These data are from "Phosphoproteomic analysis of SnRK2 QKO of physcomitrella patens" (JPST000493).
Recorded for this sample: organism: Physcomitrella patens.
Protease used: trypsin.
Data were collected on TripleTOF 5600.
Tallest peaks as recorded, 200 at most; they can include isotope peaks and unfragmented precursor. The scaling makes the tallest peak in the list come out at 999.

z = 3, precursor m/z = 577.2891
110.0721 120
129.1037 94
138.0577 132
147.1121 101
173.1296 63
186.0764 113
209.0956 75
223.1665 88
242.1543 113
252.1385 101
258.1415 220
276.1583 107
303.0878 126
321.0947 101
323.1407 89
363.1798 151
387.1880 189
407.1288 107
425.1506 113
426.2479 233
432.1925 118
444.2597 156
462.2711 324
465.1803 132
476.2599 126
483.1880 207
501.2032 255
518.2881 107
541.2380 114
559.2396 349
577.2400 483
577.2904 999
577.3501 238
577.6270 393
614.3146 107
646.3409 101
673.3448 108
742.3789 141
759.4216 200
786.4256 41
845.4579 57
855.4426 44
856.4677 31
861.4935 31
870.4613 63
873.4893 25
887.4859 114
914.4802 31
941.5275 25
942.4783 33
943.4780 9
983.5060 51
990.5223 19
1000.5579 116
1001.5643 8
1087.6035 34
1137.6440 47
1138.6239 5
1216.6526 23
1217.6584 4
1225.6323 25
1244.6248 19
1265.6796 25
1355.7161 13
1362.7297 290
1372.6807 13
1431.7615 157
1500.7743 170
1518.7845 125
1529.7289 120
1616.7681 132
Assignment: LSS[Phospho]PGAHLQIQLEEK - 65% / LS[Phospho]SPGAHLQIQLEEK - 35%
The fragments leave the site open.
Precursor neutral mass: 1728.845 Da
Identified fragments for the first candidate:
147.1121 → y1
276.1583 → y2
518.2881 → y4
646.3409 → y5
759.4216 → y6
887.4859 → y7
1000.5579 → y8
1137.6440 → y9
1265.6796 → y11
1362.7297 → y12
1529.7289 → y13
1616.7681 → y14
465.1803 → b4
129.1037 → y1-H2O
258.1415 → y2-H2O
387.1880 → y3-H2O
870.4613 → y7-NH3
1431.7615 → y13-H3PO4
1518.7845 → y14-H3PO4
173.1296 → a2
577.2904 → parent+++
363.1798 → internal-PGAH
476.2599 → internal-PGAHL
110.0721 → immonium H
577.6270 → parent+++ isotope
1001.5643 → y8 isotope